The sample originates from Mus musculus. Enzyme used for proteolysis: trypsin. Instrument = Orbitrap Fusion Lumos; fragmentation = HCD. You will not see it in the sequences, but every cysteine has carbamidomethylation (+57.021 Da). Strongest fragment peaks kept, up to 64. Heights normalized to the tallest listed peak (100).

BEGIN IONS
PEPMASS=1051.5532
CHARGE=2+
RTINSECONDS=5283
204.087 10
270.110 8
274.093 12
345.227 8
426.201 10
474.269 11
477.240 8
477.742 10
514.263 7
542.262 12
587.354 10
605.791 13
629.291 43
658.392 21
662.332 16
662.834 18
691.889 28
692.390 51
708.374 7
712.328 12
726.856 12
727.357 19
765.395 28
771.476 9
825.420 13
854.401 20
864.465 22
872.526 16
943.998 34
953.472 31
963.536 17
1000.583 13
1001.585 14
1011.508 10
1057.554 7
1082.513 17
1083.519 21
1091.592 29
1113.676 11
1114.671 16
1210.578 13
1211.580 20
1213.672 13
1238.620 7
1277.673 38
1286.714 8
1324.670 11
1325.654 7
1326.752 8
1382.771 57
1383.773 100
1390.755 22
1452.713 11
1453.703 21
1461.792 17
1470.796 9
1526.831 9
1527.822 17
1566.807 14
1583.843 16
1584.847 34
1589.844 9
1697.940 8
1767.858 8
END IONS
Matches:
1. TNPEAQALWQVVGSSVIM[+15.9949]R (0.90)
Modifications: oxidation on M18 | Error: +13.9 ppm | Matched intensity: 25% | Backbone bonds with an ion: 10 of 18 | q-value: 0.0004 | Protein: Galectin-3-binding protein (Lgals3bp, Q07797) | Location: 178-196 | Protein's organism: Mus musculus | Neutral mass: 2101.092 Da
Fragment assignments: 1277.673 [y11]; 943.998 [y17 2+]; 1091.592 [y10]; 765.395 [y7]; 1390.755 [y12]; 864.465 [y8]; 1461.792 [y13]; 963.536 [y9]; 825.420 [b8]; 1213.672 [y11-CH4SO]; 712.328 [b7]; 426.201 [int. PEAQ]; 1589.844 [y14]; 1326.752 [y12-CH4SO]; 708.374 [y6]; 1238.620 [b11]